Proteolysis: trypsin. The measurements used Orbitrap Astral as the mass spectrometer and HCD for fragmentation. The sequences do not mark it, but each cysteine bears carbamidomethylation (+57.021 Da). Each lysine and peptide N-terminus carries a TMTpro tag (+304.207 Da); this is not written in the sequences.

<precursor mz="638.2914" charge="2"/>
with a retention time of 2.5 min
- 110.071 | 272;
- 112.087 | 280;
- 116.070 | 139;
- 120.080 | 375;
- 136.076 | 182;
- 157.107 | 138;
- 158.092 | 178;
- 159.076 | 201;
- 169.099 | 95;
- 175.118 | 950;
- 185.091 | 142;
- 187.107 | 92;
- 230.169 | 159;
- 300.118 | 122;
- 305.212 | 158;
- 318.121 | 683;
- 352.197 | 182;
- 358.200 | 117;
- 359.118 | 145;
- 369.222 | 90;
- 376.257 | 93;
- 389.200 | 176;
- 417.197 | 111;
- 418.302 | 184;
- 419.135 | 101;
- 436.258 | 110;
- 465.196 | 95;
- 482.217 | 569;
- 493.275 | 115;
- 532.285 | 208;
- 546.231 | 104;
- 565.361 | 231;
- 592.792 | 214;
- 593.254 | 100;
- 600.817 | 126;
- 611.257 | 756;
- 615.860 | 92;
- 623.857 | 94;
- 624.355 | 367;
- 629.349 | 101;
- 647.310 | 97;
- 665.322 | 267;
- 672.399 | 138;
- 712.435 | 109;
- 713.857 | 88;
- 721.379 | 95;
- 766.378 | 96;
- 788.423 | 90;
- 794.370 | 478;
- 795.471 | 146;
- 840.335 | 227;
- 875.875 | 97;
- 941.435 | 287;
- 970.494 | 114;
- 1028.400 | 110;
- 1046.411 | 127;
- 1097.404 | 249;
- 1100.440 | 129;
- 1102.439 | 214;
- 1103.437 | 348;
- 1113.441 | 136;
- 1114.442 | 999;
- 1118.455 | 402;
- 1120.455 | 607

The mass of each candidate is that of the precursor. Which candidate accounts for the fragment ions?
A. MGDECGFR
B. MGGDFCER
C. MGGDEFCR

Candidate C.

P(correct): 99%
Marked peaks: imm(R-NH3) (112.087) | imm(F) (120.080) | y1-H2O (157.107) | y1-NH3 (158.092) | y1 (175.118) | whole tag (305.212) | y2-NH3 (318.121) | internal GGDE (359.118) | b1 (436.258) | y3-NH3 (465.196) | y3 (482.217) | b2 (493.275) | b3-H2O (532.285) | y4-H2O (593.254) | y4 (611.257) | b4-H2O (647.310) | b4 (665.322) | b5 (794.370) | y7 (840.335) | b6 (941.435)